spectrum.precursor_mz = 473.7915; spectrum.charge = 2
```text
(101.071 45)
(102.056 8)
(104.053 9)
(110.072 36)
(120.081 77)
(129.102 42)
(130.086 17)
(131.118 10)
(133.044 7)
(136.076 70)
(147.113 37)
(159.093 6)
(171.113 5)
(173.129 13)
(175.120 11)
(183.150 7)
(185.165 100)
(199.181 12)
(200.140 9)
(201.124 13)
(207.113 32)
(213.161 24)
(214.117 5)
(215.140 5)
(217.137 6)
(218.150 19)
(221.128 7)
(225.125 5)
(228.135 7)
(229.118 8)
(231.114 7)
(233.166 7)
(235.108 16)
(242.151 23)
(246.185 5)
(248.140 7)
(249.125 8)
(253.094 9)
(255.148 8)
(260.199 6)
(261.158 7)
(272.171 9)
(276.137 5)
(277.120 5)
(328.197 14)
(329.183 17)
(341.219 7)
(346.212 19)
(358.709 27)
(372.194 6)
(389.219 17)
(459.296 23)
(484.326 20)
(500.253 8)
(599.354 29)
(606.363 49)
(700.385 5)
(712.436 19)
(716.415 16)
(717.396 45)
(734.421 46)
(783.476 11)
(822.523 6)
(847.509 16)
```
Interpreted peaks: 101.071 immonium Q; 120.081 immonium F; 129.102 y1-H2O; 130.086 y1-NH3; 147.113 y1; 185.165 a2; 200.140 y2-H2O; 201.124 y2-NH3; 213.161 b2; 218.150 y2; 233.166 internal-FL-CO; 242.151 internal-LQ; 248.140 internal-QF-CO; 261.158 internal-FL; 276.137 internal-QF; 328.197 y3-H2O; 329.183 y3-NH3; 341.219 b3; 346.212 y3; 389.219 internal-LQF; 459.296 y4; 606.363 y5; 717.396 y6-NH3; 734.421 y6; 847.509 y7
Candidate: VLQFLQAK
Estimated confidence: 99%
Modified residues: none
Elemental formula: C45H75N11O11
Mass error: +3.9 ppm
Bonds covered: 7 of 7
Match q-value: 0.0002
Observed mass: 945.568 Da
Order not fixed by the main ion series: none

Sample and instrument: Recorded for this sample: organism: Plasmodium falciparum; strain: NF54; extract: streptavidin pull-down of biotinylated proteins; method: nanoLC-MS/MS Orbitrap Exploris 480 DDA positive mode. Proteins were subjected to digestion with trypsin. Dissociation method: HCD.